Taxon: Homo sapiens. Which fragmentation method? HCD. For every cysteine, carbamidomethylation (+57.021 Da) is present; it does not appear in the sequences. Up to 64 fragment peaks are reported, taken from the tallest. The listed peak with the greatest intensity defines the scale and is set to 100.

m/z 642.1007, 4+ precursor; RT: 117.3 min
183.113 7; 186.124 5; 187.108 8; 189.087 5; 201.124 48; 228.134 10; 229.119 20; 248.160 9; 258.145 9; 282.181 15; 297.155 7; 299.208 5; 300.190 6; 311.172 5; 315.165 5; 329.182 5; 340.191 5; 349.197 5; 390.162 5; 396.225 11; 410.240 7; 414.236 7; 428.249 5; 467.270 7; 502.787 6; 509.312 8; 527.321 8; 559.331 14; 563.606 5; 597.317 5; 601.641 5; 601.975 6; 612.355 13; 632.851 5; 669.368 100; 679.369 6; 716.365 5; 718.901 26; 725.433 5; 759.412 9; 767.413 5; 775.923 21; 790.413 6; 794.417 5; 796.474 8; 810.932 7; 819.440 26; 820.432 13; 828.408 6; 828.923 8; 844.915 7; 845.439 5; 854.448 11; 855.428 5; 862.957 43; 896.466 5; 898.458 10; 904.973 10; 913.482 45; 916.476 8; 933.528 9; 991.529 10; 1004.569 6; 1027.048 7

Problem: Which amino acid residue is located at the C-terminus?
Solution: Lysine, symbol K.

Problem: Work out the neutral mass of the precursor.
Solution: 2564.374 Da, the result of (m/z minus 1.00728) times 4.

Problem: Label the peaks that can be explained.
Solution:
| m/z | ion |
|---|---|
| 248.160 | y2 +TK |
| 612.355 | y5 +HQV |
| 725.433 | y6 +I |
| 796.474 | y7 +A |
| 933.528 | y8 +H |
| 467.270 | y8^2 |
| 1004.569 | y9 +A |
| 502.787 | y9^2 |
| 559.331 | y10^2 +L |
| 669.368 | y12^2 +GY |
| 718.901 | y13^2 +V |
| 775.923 | y14^2 +N |
| 819.440 | y15^2 +S |
| 862.957 | y16^2 +S |
| 913.482 | y17^2 +T |
| 991.529 | y19^2 +GV |
| 1027.048 | y20^2 +A |
| 767.413 | y14-17^2 |
| 810.932 | y15-17^2 |
| 854.448 | y16-17^2 |
| 904.973 | y17-17^2 |
| 716.365 | b15-17^2 |
| 183.113 | int(IS-18) |
| 187.108 | int(SV) |
| 189.087 | int(TS) |
| 201.124 | int(IS) |
| 228.134 | int(QV) |
| 258.145 | int(SVA) |
| 311.172 | int(QVT-18) |
| 315.165 | int(SVAG) |
| 329.182 | int(QVT) |
| 390.162 | int(TSSN) |

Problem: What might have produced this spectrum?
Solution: GRISVAGVTSSNVGYLAHAIHQVTK (confidence 99%)

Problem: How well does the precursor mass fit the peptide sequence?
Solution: Calculated m/z: 642.1029; error: -3.4 ppm.

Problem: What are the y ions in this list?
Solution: y2, y5, y6, y7, y8, y9, y10, y12, y13, y14, y15, y16, y17, y19 and y20.

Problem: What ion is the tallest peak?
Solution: The peak at m/z 669.368 belongs to y12^2, i.e. the last 12 residues (GYLAHAIHQVTK), charge 2+.

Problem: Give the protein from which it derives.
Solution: Aspartate aminotransferase, mitochondrial (GOT2, P00505), residues 406 to 430.